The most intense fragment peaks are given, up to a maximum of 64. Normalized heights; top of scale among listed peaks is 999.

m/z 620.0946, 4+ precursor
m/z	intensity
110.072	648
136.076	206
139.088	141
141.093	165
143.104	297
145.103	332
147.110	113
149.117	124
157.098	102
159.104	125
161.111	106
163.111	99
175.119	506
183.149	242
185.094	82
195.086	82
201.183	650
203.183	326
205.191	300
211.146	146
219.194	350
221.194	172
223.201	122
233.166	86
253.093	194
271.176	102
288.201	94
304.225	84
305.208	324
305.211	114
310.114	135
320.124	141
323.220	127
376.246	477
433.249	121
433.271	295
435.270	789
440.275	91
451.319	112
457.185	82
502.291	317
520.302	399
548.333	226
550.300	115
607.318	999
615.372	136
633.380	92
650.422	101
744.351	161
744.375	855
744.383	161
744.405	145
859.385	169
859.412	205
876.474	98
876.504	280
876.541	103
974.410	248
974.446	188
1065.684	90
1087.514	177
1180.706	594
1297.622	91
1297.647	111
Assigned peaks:
175.12: y1 +R
288.20: y2 +I
435.27: y3 +F
550.30: y4 +D
607.32: y5 +G
744.38: y6 +H
859.41: y7 +D
974.45: y8 +D
1087.51: y9 +L
1297.65: y11 +PL
376.25: b1 +[iTRAQ8plex]-A
433.27: b2 +G
520.30: b3 +S
633.38: b4 +L
1065.68: b5 +K[iTRAQ8plex]
1180.71: b6 +D
271.18: y2-17
502.29: b3-18
615.37: b4-18
195.09: int. HG
253.09: int. DH
310.11: int. DHG
320.12: int. GDF
457.19: int. HGDF
548.33: int. K[iTRAQ8plex]D
110.07: imm(H)
305.21: cleaved tag
Peptide: [iTRAQ8plex]-AGSLK[iTRAQ8plex]DPLLDDHGDFIR (confidence 0.99)
Modified residues: an iTRAQ 8-plex tag on the N-terminus and an iTRAQ 8-plex tag on K5
Elemental formula: C96[13C]14H177N29[15N]2O33
Precursor error: -1.7 ppm
Bond coverage: 15 of 16
Source protein: Unconventional myosin-VI (MYO6, A0ABI7XDY8)
Residues: 303-319
Species: Felis catus

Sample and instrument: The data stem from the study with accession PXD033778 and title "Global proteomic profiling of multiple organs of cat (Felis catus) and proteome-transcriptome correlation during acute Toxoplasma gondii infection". Species of origin: Felis catus. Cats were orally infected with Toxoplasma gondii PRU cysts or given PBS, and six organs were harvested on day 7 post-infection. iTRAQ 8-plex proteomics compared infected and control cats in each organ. The sample: time: 7 days post-infection. Cleaved with trypsin. Instrument used: TripleTOF 5600.